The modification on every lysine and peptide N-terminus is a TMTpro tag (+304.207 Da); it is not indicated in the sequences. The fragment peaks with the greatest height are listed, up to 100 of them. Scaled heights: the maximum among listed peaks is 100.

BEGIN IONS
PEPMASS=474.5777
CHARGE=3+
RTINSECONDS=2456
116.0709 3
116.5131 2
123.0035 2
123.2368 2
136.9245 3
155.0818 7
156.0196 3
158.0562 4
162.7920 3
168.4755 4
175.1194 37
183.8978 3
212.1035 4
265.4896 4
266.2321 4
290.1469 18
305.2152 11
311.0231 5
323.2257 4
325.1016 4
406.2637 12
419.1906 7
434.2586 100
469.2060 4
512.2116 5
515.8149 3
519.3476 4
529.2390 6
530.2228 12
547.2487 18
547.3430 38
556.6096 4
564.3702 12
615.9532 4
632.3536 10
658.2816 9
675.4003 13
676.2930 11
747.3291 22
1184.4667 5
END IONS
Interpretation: ELQAEQEDR
Certainty: near certain
Mods: only the fixed ones | Molecular formula: C52[13C]7H97N15[15N]2O23 | Error: -0.4 ppm | Bond coverage: 8 of 8 | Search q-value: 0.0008 | Source protein: Vigilin (Hdlbp, Q8VDJ3)
Assigned peaks:
y1 175.1194
y2 290.1469
intact tag 305.2152
a1 406.2637
y3 419.1906
b1 434.2586
a2 519.3476
y4-H2O 529.2390
y4-NH3 530.2228
y4 547.2487
b2 547.3430
y5-H2O 658.2816
b3 675.4003
y5 676.2930
y6 747.3291

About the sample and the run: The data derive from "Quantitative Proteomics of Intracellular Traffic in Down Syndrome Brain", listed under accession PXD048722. The sample was prepared from Mus musculus. Conditions of this sample: strain: Ts65Dn x B6C3F1 offspring; material: cerebral cortex synaptic fraction; extract: Triton-insoluble synaptic fraction. Digestion enzyme: trypsin. The instrument used was Orbitrap Fusion.